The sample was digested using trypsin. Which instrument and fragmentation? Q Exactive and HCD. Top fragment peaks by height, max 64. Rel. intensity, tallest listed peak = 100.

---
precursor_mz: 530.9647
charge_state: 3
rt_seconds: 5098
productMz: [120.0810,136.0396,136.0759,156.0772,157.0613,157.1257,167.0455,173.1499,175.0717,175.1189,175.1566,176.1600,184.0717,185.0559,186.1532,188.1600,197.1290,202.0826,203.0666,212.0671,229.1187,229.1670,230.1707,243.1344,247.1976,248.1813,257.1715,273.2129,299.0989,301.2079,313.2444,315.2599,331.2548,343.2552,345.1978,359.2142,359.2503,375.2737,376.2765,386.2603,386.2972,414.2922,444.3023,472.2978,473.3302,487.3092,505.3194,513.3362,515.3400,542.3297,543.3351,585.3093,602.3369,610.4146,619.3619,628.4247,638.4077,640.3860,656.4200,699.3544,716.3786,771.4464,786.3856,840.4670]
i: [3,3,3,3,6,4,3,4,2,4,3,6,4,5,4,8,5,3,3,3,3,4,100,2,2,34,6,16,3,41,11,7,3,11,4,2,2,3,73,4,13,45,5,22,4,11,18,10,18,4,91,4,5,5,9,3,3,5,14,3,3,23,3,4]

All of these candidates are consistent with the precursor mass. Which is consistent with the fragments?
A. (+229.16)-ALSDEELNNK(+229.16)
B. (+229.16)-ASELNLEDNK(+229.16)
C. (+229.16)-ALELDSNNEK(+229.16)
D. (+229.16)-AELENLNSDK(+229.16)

Candidate C. Per candidate, the matched b and y ions number 3 for A, 2 for B, 8 for C and 3 for D.

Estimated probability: 99%
Annotated peaks: int DS-28 (175.0717) | int SN-18 (184.0717) | int DS-18 (185.0559) | int SN (202.0826) | int DS (203.0666) | int LD (229.1187) | whole tag (230.1707) | int LE (243.1344) | a_1 (273.2129) | b_1 (301.2079) | y_1-17 (359.2503) | y_1 (376.2765) | a_2 (386.2972) | b_2 (414.2922) | y_2-18 (487.3092) | y_2 (505.3194) | a_3 (515.3400) | b_3 (543.3351) | y_3-17 (602.3369) | y_3 (619.3619) | a_4 (628.4247) | b_4-18 (638.4077) | b_4 (656.4200) | y_4-17 (716.3786) | b_5 (771.4464) | b_6-18 (840.4670)